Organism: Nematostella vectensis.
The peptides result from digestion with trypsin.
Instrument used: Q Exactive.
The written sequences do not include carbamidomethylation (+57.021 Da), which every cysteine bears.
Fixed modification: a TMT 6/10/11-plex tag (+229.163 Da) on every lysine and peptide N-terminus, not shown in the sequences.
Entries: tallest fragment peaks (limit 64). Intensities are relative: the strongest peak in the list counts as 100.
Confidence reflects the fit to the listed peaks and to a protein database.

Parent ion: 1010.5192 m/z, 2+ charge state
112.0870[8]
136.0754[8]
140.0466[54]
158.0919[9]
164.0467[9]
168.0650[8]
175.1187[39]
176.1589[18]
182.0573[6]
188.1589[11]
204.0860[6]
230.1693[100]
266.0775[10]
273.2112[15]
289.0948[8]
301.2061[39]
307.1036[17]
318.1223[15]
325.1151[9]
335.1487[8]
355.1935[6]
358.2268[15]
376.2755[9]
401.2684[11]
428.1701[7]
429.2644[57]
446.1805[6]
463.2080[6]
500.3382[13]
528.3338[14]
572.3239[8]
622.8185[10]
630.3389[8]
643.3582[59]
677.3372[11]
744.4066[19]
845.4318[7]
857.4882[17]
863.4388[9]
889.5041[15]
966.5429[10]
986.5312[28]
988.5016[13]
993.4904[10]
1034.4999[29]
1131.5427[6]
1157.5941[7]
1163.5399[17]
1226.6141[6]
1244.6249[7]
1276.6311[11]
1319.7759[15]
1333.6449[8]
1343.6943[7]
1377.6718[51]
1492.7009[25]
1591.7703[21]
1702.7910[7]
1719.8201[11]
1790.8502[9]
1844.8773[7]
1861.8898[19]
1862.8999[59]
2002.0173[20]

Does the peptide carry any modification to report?
Nope.

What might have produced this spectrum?
- AQVDTLEGNSVTLQCR [0.99]

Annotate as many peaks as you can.
| m/z | ion |
|---|---|
| 175.1187 | y1 |
| 335.1487 | y2 |
| 463.2080 | y3 |
| 677.3372 | y5 |
| 863.4388 | y7 |
| 1034.4999 | y9 |
| 1163.5399 | y10 |
| 1276.6311 | y11 |
| 1377.6718 | y12 |
| 1492.7009 | y13 |
| 1591.7703 | y14 |
| 1719.8201 | y15 |
| 301.2061 | b1 |
| 429.2644 | b2 |
| 528.3338 | b3 |
| 643.3582 | b4 |
| 744.4066 | b5 |
| 857.4882 | b6 |
| 986.5312 | b7 |
| 1157.5941 | b9 |
| 1244.6249 | b10 |
| 1343.6943 | b11 |
| 158.0919 | y1-NH3 |
| 318.1223 | y2-NH3 |
| 446.1805 | y3-NH3 |
| 845.4318 | y7-H2O |
| 1702.7910 | y15-NH3 |
| 1226.6141 | b10-H2O |
| 273.2112 | a1 |
| 401.2684 | a2 |
| 500.3382 | a3 |
| 289.0948 | int QC |
| 112.0870 | imm(R-NH3) |
| 230.1693 | whole tag |

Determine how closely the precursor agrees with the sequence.
Compared with the calculated m/z (1010.5202), the error amounts to -1.0 ppm.

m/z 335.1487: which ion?
The ion y2 accounts for m/z 335.1487: the last 2 residues (CR), charge 1+.

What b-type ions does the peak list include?
b1, b2, b3, b4, b5, b6, b7, b9, b10 and b11.